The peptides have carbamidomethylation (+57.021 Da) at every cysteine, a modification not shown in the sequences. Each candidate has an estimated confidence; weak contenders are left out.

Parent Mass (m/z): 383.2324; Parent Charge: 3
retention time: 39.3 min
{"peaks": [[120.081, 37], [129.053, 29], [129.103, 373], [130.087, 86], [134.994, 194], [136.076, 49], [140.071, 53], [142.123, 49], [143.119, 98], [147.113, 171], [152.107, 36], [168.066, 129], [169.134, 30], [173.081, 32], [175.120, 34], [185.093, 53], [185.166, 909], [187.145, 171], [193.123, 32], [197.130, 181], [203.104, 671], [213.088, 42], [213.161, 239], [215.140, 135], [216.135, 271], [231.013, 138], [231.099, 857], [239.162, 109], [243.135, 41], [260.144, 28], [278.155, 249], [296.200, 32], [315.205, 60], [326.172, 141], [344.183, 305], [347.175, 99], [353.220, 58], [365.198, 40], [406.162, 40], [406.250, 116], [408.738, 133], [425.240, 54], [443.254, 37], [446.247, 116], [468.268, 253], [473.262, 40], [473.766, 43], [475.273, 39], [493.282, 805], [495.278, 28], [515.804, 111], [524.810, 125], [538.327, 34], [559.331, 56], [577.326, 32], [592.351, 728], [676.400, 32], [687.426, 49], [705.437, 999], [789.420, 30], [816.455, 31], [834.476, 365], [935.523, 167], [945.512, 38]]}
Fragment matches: y_1 = 147.11 | y_2 = 278.16 | y_3 = 406.25 | y_4 = 493.28 | y_5 = 592.35 | y_6 = 705.44 | y_6++ = 353.22 | y_7 = 834.48 | y_8 = 935.52 | y_8++ = 468.27 | y_9++ = 524.81 | b_2 = 213.16 | b_4 = 443.25 | y_1-H2O = 129.10 | y_1-NH3 = 130.09 | y_2-H2O = 260.14 | y_4-H2O = 475.27 | y_6-H2O = 687.43 | y_7-H2O++ = 408.74 | y_9-H2O++ = 515.80 | b_3-H2O = 296.20 | b_4-H2O = 425.24 | b_5-H2O = 538.33 | a_2 = 185.17 | internal-LT-CO = 187.15 | internal-LT-H2O = 197.13 | internal-TE-CO = 203.10 | internal-TE-H2O = 213.09 | internal-LT = 215.14 | internal-SK = 216.14 | internal-TE = 231.10 | internal-EL = 243.14 | internal-VSK = 315.21 | internal-LTE-H2O = 326.17 | internal-LTE = 344.18 | internal-SKM = 347.18 | internal-VSKM = 446.25
Best candidate: VLTELVSKMK (prob. 99%)
Modifications: none
Calculated monoisotopic mass: 1146.6682 Da
Residues whose order the peaks leave open: none

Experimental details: Sample origin: Homo sapiens. Enzyme used for proteolysis: trypsin. Note that fragmentation was by HCD.